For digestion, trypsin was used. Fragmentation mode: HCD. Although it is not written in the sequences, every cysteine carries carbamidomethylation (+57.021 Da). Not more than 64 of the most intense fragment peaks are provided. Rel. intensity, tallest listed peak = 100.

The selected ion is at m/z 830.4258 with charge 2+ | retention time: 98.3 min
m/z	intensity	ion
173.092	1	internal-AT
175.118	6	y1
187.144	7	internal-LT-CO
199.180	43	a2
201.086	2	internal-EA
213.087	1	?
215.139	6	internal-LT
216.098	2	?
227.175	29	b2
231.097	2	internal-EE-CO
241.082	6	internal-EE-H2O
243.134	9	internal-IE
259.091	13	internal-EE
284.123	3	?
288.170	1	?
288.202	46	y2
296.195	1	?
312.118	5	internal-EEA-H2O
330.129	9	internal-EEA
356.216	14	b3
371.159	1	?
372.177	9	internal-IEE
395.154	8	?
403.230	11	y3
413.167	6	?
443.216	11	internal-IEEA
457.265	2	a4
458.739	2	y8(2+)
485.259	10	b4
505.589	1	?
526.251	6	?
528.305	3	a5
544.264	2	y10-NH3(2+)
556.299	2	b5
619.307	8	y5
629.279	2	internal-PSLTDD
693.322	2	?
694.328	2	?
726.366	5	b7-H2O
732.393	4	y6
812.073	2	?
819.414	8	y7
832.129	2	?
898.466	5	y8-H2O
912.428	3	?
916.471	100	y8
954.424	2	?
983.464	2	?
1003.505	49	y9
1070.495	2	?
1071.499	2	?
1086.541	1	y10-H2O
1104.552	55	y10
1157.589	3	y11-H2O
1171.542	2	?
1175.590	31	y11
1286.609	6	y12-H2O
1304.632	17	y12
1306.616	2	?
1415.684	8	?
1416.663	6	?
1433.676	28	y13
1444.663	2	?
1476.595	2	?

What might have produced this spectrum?
IIEEATSPSLTDDLR
Reliability: 99%